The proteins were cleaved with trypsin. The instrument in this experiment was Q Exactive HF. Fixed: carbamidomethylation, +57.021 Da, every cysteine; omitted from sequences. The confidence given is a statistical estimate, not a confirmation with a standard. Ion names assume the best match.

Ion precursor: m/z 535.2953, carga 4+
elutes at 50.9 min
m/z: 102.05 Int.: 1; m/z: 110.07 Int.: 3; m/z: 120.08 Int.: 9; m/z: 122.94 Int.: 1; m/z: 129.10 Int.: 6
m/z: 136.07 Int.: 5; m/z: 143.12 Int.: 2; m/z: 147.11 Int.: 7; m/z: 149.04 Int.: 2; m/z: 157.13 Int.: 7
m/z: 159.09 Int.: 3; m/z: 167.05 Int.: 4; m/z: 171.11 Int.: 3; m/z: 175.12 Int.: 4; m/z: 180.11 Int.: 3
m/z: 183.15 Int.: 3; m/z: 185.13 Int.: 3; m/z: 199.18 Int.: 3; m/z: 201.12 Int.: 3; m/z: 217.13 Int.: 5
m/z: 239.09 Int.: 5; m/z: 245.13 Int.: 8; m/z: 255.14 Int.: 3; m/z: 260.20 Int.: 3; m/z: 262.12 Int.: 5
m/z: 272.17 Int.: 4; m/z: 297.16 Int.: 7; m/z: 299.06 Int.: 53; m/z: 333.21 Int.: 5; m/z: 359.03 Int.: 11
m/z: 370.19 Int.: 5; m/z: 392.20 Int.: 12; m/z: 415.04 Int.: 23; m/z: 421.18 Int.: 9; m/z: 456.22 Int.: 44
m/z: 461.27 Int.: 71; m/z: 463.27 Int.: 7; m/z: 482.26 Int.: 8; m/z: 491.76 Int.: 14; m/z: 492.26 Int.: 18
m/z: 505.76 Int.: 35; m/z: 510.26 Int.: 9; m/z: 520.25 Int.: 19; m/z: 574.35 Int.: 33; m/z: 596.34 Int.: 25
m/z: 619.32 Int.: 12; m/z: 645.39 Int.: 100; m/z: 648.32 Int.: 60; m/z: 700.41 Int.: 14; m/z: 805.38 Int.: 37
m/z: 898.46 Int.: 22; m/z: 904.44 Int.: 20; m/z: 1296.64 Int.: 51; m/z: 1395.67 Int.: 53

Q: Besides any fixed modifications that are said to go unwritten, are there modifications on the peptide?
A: No, none to report.

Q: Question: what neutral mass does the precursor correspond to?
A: (m/z − 1.00728) × 4 = 2137.152 Da.

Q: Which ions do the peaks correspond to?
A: 147.11 = y1 +K | 333.21 = y3 +SV | 461.27 = y5 +GA | 574.35 = y6 +I | 645.39 = y7 +A | 245.13 = b2 +FP | 392.20 = b3 +F | 456.22 = b8++ | 505.76 = b9++ +V | 648.32 = b12++ +VGE | 129.10 = y1-H2O | 217.13 = a2 | 143.12 = internal-VA-CO | 157.13 = internal-AI-CO | 171.11 = internal-VA | 185.13 = internal-AI | 421.18 = internal-PGHE | 520.25 = internal-PGHEV | 619.32 = internal-PGHEVV | 102.05 = imm E | 110.07 = imm H | 120.08 = imm F

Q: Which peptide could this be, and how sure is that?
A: FPFVPGHEVVGEVVAIGASVK
Assignment confidence: 0.99

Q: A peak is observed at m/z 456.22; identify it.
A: That's b8++ at m/z 456.22, in other words the first 8 residues (FPFVPGHE), charge 2+.

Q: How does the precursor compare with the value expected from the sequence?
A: Referenced to the computed m/z of 535.2966, the error is -2.4 ppm.

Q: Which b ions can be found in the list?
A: b2, b3, b8, b9 and b12.